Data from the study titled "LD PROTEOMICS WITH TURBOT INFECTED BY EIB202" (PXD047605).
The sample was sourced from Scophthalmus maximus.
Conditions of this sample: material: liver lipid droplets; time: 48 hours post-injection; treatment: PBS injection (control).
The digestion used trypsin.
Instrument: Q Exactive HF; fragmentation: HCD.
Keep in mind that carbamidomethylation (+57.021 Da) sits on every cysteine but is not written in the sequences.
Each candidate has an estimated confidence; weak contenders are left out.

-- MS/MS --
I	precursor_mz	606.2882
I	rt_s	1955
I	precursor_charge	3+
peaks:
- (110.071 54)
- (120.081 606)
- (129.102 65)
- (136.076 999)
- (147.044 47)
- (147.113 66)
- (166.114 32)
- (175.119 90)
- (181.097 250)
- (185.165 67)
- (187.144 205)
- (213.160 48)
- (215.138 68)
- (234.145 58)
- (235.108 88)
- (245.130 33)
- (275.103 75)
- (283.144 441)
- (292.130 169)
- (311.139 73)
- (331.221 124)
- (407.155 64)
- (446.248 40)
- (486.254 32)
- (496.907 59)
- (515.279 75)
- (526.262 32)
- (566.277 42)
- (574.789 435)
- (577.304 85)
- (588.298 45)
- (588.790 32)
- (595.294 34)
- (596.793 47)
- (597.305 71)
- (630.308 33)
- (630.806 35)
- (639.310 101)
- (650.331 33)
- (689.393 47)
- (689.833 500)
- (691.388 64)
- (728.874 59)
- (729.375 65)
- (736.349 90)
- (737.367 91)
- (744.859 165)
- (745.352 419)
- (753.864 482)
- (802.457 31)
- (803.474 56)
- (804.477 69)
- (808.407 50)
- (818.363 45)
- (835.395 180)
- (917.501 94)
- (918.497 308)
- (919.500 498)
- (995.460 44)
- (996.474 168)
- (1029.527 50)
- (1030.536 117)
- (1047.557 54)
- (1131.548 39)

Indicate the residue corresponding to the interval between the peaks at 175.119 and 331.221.
With a residue mass of 156.101, arginine (R) matches the gap of 156.102.

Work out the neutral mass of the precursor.
1815.843 Da, from (m/z − 1.00728) × 3.

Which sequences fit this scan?
FYQTEPFLETDDRR (prob. 0.99)

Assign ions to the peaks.
y_1 175.119
y_2 331.221
y_2^2+ 166.114
y_3 446.248
y_8^2+ 526.262
y_9^2+ 574.789
y_10^2+ 639.310
y_11^2+ 689.833
y_12^2+ 753.864
y_13^2+ 835.395
b_2 311.139
y_9-17 1131.548
y_9-17^2+ 566.277
y_10-18^2+ 630.308
y_12-18^2+ 744.859
y_12-17^2+ 745.352
a_2 283.144
internal PF 245.130
internal YQ 292.130
imm. F 120.081
imm. Y 136.076
y_10-18^2+ iso1 630.806

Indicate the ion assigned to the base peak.
The signal at m/z 136.076 corresponds to imm. Y, namely the immonium ion of tyrosine.

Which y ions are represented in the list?
y1, y2, y3, y8, y9, y10, y11, y12 and y13.

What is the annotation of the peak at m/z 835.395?
The peak at m/z 835.395 is the ion y_13^2+, which here means the last 13 residues (YQTEPFLETDDRR), charge 2+.

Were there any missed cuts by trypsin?
1: after R13.